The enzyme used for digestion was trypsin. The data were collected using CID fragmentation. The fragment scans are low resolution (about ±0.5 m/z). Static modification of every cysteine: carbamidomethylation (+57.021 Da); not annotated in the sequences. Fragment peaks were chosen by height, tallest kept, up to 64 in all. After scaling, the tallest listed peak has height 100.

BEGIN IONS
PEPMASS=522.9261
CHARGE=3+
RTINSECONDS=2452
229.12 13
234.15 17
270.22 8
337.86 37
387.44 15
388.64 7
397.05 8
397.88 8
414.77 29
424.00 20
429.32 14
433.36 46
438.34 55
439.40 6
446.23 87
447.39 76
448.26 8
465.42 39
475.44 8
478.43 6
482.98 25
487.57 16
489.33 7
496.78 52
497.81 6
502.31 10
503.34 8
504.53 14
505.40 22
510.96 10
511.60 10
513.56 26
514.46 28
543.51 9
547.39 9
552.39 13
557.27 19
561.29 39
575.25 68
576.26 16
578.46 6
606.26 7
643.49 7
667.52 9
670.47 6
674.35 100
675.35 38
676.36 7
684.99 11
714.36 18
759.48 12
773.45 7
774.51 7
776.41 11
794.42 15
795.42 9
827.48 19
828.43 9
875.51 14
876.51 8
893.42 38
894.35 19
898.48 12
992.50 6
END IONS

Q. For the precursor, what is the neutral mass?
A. 1565.756 Da, the result of (m/z minus 1.00728) times 3.

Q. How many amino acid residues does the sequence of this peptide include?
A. It has 14 residues.

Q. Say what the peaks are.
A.
m/z 234.15: y2+
m/z 446.23: y4+
m/z 575.25: y5+
m/z 674.35: y6+
m/z 337.86: y6++
m/z 773.45: y7+
m/z 387.44: y7++
m/z 684.99: y12++
m/z 489.33: y13+++
m/z 578.46: b5+
m/z 794.42: b7+
m/z 893.42: b8+
m/z 992.50: b9+
m/z 496.78: b9++
m/z 561.29: b10++
m/z 667.52: b12++
m/z 557.27: y5-H2O+
m/z 438.34: b8-H2O++
m/z 552.39: b10-H2O++
m/z 576.26: y5+ iso1
m/z 675.35: y6+ iso1
m/z 795.42: b7+ iso1
m/z 894.35: b8+ iso1

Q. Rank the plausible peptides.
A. TPLHEESVVEPDSK - very strong

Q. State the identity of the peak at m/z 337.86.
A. m/z 337.86 is assigned as y6++, that is, the last 6 residues (VEPDSK), charge 2+.

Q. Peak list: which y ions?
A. y2, y4, y5, y6, y7, y12 and y13.

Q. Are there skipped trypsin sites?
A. Missed cleavages: none.